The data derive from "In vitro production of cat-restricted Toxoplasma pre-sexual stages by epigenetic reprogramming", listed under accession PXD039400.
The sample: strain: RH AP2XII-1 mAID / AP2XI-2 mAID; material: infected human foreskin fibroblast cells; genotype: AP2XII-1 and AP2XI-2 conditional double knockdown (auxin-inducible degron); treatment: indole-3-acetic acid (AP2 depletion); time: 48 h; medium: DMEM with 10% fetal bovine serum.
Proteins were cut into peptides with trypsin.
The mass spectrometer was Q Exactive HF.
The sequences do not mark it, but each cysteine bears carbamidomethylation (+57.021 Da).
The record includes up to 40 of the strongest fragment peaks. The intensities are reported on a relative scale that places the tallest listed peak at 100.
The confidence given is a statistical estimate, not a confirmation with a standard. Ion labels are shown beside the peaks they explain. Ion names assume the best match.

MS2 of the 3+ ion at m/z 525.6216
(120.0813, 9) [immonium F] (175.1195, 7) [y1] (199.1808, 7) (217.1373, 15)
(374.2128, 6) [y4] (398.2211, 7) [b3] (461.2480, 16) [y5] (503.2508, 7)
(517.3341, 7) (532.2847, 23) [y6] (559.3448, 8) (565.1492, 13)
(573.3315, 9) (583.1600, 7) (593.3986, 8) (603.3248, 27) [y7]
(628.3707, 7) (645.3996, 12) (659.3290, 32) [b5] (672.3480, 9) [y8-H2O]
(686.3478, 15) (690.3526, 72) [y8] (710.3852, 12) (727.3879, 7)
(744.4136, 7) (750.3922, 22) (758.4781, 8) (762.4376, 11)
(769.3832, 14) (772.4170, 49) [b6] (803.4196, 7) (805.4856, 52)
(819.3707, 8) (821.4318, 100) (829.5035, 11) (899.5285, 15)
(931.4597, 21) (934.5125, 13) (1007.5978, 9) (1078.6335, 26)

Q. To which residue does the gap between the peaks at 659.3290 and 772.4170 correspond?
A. The spacing comes out at 113.0880. That corresponds to leucine or isoleucine (L/I), residue mass 113.0841.

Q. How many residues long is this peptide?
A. It has 15 residues.

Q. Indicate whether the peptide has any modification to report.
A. Modifications to report: none.

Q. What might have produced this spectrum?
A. LHFFNLLSAASAGAR
Probability: 99%